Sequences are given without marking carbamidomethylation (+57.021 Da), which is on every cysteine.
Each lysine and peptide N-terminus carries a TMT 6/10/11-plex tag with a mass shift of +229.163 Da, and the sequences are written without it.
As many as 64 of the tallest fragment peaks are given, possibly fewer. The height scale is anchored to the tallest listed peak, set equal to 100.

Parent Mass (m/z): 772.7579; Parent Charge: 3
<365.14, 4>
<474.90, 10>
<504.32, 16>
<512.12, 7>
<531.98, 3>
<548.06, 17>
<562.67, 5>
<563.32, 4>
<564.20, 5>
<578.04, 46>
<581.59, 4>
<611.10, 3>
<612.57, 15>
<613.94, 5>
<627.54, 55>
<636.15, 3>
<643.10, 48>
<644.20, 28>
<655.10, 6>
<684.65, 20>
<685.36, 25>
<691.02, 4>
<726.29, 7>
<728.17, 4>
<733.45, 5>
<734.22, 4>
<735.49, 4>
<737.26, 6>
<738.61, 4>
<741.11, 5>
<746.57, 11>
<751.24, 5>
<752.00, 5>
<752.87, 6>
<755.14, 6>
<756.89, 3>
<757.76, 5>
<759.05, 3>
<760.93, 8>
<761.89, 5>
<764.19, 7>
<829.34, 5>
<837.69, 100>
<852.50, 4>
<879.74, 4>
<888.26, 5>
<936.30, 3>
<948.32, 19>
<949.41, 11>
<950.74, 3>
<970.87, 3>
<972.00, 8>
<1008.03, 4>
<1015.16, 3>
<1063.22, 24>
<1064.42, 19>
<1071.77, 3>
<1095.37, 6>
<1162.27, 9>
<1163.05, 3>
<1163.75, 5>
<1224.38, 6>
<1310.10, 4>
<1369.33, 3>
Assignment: HYIPPGLFVDPYELASLR
How sure: 99%
Alternatives: none in contention
Chemical formula: C108[13C]4H167N24[15N]O28 | Precursor error: +0.1 ppm | Explained intensity: 59% | Bond coverage: 6 of 17 | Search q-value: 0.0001 | Protein: GPI alpha-1,4-mannosyltransferase I, stabilizing subunit (Pigx, Q99LV7) | Species: Mus musculus
Peak identities:
<365.14, 4> (none)
<474.90, 10> (y(8)^2)
<504.32, 16> (b(7)^2)
<512.12, 7> (b(2)-18)
<531.98, 3> (y(9)^2)
<548.06, 17> (none)
<562.67, 5> (none)
<563.32, 4> (none)
<564.20, 5> (none)
<578.04, 46> (b(8)^2)
<581.59, 4> (y(10)^2)
<611.10, 3> (none)
<612.57, 15> (none)
<613.94, 5> (none)
<627.54, 55> (b(9)^2)
<636.15, 3> (none)
<643.10, 48> (b(3))
<644.20, 28> (none)
<655.10, 6> (y(11)^2)
<684.65, 20> (none)
<685.36, 25> (b(10)^2)
<691.02, 4> (none)
<726.29, 7> (none)
<728.17, 4> (none)
<733.45, 5> (none)
<734.22, 4> (none)
<735.49, 4> (none)
<737.26, 6> (none)
<738.61, 4> (none)
<741.11, 5> (none)
<746.57, 11> (none)
<751.24, 5> (none)
<752.00, 5> (none)
<752.87, 6> (none)
<755.14, 6> (none)
<756.89, 3> (none)
<757.76, 5> (none)
<759.05, 3> (none)
<760.93, 8> (none)
<761.89, 5> (none)
<764.19, 7> (none)
<829.34, 5> (none)
<837.69, 100> (y(15)^2)
<852.50, 4> (none)
<879.74, 4> (none)
<888.26, 5> (none)
<936.30, 3> (none)
<948.32, 19> (y(8))
<949.41, 11> (y(8) 13C)
<950.74, 3> (none)
<970.87, 3> (none)
<972.00, 8> (b(15)^2)
<1008.03, 4> (none)
<1015.16, 3> (none)
<1063.22, 24> (y(9))
<1064.42, 19> (y(9) 13C)
<1071.77, 3> (none)
<1095.37, 6> (none)
<1162.27, 9> (y(10))
<1163.05, 3> (none)
<1163.75, 5> (none)
<1224.38, 6> (none)
<1310.10, 4> (none)
<1369.33, 3> (none)

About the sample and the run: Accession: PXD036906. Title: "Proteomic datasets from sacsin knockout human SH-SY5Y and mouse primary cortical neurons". Organism(s): Mus musculus. Protein cleavage by trypsin. The data were collected using CID fragmentation. The fragment scans are low resolution (about ±0.5 m/z).